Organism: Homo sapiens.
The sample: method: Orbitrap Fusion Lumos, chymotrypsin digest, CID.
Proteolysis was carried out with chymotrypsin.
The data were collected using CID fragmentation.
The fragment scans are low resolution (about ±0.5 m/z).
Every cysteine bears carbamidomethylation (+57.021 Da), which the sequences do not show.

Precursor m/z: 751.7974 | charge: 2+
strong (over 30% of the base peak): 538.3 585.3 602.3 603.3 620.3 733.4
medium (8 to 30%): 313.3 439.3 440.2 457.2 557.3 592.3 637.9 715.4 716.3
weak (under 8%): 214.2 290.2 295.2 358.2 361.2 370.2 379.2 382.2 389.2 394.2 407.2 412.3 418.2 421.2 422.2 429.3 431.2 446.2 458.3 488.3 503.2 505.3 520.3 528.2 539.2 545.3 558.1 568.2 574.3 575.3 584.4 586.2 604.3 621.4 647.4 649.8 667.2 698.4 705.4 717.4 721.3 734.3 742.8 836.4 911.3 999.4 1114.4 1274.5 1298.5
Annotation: [(418.2, "y_3"), (505.3, "y_4"), (592.3, "y_5"), (836.4, "y_7"), (999.4, "y_8"), (1274.5, "y_10"), (637.9, "y_10(2+)"), (389.2, "b_3"), (667.2, "b_5"), (911.3, "b_7"), (1298.5, "b_11"), (574.3, "y_5-H2O"), (742.8, "prec-H2O(2+)")]
Proposed peptide: DICDYDESSGRW
Assignment confidence: 90%
Mods: only the fixed ones
Error: +1.5 ppm
Bonds covered: 8 of 11
Species: Homo sapiens
Measured neutral mass: 1501.580 Da
Stretches of unproven order: D1-I2, D6-E7, G10-R11